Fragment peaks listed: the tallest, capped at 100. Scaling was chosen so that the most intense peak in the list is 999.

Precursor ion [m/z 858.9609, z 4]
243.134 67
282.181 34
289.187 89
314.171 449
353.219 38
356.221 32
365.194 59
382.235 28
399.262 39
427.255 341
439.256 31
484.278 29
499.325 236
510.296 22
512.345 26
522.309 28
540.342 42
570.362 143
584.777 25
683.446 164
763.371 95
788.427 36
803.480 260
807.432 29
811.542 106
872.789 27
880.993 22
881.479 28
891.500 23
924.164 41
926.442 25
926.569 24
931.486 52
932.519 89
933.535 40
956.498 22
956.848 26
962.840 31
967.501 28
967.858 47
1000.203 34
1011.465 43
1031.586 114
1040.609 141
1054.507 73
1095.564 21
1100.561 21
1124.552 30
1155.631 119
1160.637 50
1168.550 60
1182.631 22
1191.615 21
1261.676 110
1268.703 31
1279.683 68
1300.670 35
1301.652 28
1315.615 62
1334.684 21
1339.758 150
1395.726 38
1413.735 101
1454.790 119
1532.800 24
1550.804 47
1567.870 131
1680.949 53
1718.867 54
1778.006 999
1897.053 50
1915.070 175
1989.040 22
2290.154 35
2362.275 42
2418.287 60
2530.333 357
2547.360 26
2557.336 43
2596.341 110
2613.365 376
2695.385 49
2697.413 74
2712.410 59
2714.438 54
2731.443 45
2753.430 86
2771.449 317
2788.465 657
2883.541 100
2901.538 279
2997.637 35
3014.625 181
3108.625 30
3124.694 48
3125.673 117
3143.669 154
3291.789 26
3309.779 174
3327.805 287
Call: no peptide assigned

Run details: The biological source of the sample is Enterobacter cloacae. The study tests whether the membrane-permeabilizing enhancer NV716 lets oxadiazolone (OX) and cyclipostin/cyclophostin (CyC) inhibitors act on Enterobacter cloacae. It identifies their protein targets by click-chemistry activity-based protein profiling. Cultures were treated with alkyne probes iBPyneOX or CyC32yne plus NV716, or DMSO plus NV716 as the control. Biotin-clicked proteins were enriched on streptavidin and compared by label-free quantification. Peptides were generated by digestion with trypsin. The mass spectrometer was Q Exactive Plus. These are deconvoluted peaks, so an ion of higher charge, the precursor included, can appear at its 1+ m/z.